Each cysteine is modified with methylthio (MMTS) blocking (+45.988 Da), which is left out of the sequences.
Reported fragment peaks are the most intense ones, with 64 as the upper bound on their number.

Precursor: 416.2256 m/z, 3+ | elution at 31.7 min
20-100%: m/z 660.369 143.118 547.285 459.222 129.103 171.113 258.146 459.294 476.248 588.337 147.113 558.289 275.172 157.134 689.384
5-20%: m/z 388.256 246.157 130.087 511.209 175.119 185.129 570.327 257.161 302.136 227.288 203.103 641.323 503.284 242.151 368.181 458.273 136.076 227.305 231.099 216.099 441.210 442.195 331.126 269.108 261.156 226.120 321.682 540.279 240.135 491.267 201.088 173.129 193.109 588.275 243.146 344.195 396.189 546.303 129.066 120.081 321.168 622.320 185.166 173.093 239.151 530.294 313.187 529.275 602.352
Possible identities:
* KNTDVTEAIQK (prob. 99%)
Precursor mass error: -1.2 ppm
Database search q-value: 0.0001
Source protein: ERBB-3 BINDING PROTEIN 1 (EBP1, Q96327)
Protein's organism: Arabidopsis thaliana
Stretches of unproven order: K1-N2
Peak identities: y1-H2O = 129.103; y1-NH3 = 130.087; y1 = 147.113; b2-NH3 = 226.120; b2 = 243.146; y2-H2O = 257.161; y2-NH3 = 258.146; y2 = 275.172; internal TEA = 302.136; internal AIQ = 313.187; b6-H2O++ = 321.168; internal NTD = 331.126; b3 = 344.195; y3 = 388.256; b4-H2O = 441.210; b4-NH3 = 442.195; b4 = 459.222; y4 = 459.294; a5 = 530.294; b5-H2O = 540.279; b5 = 558.289; y5-H2O = 570.327; y5 = 588.337; b6-H2O = 641.323; y6 = 689.384

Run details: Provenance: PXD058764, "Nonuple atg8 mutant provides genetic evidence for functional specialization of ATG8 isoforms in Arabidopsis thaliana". Sample: Arabidopsis thaliana. Sample conditions: strain: Col-0; material: seedlings, 7-day-old; extract: streptavidin pull-down of biotinylated proteins, on-bead trypsin digest. Digestion protease: trypsin. The measurements used Orbitrap Exploris 480 as the mass spectrometer and HCD for fragmentation.